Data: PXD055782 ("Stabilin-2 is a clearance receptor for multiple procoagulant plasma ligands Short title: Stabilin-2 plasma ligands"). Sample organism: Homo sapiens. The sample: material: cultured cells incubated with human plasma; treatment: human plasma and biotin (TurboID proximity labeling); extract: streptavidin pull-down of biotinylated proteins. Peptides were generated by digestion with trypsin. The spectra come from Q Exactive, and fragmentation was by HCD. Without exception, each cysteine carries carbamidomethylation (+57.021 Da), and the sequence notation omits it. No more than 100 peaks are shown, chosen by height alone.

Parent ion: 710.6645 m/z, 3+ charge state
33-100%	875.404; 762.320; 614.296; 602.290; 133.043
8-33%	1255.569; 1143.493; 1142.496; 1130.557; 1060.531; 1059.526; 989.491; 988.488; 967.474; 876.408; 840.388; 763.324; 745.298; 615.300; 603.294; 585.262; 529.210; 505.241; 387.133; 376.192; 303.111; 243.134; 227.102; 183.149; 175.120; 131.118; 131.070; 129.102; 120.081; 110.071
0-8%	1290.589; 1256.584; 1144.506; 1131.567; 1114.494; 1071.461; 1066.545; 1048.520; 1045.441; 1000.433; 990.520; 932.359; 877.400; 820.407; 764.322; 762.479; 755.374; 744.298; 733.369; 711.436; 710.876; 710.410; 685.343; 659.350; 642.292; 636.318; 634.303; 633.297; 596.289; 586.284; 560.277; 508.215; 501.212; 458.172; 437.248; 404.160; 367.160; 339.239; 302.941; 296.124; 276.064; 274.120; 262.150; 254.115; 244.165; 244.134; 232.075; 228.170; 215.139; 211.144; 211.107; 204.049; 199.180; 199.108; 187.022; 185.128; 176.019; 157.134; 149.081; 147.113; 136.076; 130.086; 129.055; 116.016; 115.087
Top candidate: CDKPIPECAALLCPENSR
Estimated probability: 99%
Also possible: none in contention
Modified residues: only the fixed ones; Chemical formula: C87H144N26O30S3; Calculated monoisotopic mass: 2128.9704 Da; Precursor error: +0.6 ppm; From protein: Stabilin-2 (STAB2, Q8WWQ8); Measured neutral mass: 2128.972 Da; Residues the ladder does not order: C1-D2, P6-E7
Assigned peaks:
mz,ion
175.120,y1
262.150,y2
376.192,y3
505.241,y4
602.290,y5
762.320,y6
875.404,y7
988.488,y8
1059.526,y9
1130.557,y10
1290.589,y11
276.064,b2
404.160,b3
501.212,b4
614.296,b5
840.388,b7
1000.433,b8
1071.461,b9
1142.496,b10
1255.569,b11
585.262,y5-NH3
745.298,y6-NH3
387.133,b3-NH3
596.289,b5-H2O
133.043,a1
1114.494,a10
157.134,AL-CO internal
183.149,PI-CO internal
185.128,AL internal
199.108,PE-CO internal
211.144,PI internal
227.102,PE internal
232.075,CA internal
274.120,LC internal
303.111,CAA internal
339.239,KPI internal
458.172,PECA internal
529.210,PECAA internal
642.292,PECAAL internal
603.294,y5+i
615.300,b5+i
763.324,y6+i
764.322,y6+2i
876.408,y7+i
989.491,y8+i
1060.531,y9+i
1131.567,y10+i
1143.493,b10+i
1144.506,b10+2i